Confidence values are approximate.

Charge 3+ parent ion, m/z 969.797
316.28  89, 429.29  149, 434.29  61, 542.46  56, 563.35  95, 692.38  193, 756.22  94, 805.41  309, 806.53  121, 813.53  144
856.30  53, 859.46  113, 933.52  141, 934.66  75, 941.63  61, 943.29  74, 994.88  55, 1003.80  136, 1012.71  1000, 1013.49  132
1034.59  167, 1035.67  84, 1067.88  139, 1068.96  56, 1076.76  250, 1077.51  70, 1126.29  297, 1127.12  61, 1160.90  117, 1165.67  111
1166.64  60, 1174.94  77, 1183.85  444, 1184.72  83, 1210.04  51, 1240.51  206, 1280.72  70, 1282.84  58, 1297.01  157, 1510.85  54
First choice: [Formyl]-SSILLDVKPWDDETDMTKLEEC[Carbamidomethyl]VR
Est. probability: 65%
Next best: S[Formyl]SILLDVKPWDDETDMTKLEEC[Carbamidomethyl]VR [10%]; SS[Formyl]ILLDVKPWDDETDMTKLEEC[Carbamidomethyl]VR [10%]
Interpreted peaks under the best match: 316.28 is b3, 429.29 is b4, 434.29 is y3, 542.46 is b5, 563.35 is y4, 692.38 is y5, 756.22 is y12++, 805.41 is y6, 806.53 is y6 13C, 813.53 is y13++, 933.52 is y7, 934.66 is y7 13C, 1012.71 is y16++, 1034.59 is y8, 1035.67 is y8 13C, 1076.76 is y17++, 1126.29 is y18++, 1165.67 is y9, 1166.64 is y9 13C, 1183.85 is y19++, 1240.51 is y20++, 1280.72 is y10, 1282.84 is b11, 1297.01 is y21++, 1510.85 is y12

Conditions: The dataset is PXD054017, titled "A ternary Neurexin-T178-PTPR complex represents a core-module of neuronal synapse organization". The study's record names Mus musculus and Rattus norvegicus. Experimental condition: material: brain membrane fraction; treatment: affinity purification with anti-GBRG2; method: Orbitrap Elite, CID top10. Proteins were cut into peptides with trypsin. Fragmentation was done with CID. MS2 resolution: low (0.5 m/z tolerance).